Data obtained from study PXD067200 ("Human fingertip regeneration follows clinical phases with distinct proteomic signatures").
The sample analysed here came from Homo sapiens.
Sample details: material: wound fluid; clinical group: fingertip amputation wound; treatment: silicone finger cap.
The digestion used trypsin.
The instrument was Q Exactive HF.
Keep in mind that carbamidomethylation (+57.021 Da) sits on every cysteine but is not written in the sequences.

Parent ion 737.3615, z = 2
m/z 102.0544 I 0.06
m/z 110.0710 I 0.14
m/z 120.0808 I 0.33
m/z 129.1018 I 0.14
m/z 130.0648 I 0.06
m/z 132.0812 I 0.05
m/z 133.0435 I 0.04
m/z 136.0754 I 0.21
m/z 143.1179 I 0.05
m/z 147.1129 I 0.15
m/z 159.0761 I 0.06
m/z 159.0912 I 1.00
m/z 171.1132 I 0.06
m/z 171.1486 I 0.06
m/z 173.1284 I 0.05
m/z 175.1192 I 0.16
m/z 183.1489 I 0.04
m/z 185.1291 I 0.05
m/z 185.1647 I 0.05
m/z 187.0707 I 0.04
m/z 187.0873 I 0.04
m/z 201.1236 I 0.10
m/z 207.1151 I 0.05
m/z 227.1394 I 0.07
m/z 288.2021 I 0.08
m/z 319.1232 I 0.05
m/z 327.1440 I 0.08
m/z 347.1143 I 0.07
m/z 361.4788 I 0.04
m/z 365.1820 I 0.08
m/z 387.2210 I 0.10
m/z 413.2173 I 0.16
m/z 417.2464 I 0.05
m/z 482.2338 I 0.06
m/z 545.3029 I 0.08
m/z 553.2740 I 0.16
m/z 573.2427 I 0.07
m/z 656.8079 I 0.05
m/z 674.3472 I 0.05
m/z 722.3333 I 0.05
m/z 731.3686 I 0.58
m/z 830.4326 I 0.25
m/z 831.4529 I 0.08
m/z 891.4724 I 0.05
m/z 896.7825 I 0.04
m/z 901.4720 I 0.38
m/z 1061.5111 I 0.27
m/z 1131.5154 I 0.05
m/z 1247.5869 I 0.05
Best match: [Formyl]-VVWCAVGEQELR
Match probability: 0.85
Molecular formula: C64H100N18O20S | Monoisotopic mass: 1472.7082 Da | Precursor error: +0.2 ppm | Intensity explained: 59% | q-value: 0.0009 | From protein: Lactotransferrin (LTF, P02788) | Position in protein: 364-375 | Protein's organism: Homo sapiens
Peak annotations: 175.1192 = y1+ +R; 288.2021 = y2+ +L; 417.2464 = y3+ +E; 545.3029 = y4+ +Q; 674.3472 = y5+ +E; 731.3686 = y6+ +G; 830.4326 = y7+ +V; 901.4720 = y8+ +A; 1061.5111 = y9+ +C; 1247.5869 = y10+ +W; 227.1394 = b2+ +[Formyl]-VV; 413.2173 = b3+ +W; 573.2427 = b4+ +C; 143.1179 = internal AV-CO; 159.0761 = internal GE-CO; 171.1132 = internal AV; 187.0707 = internal GE; 102.0544 = immonium E; 133.0435 = immonium C(cam); 159.0912 = immonium W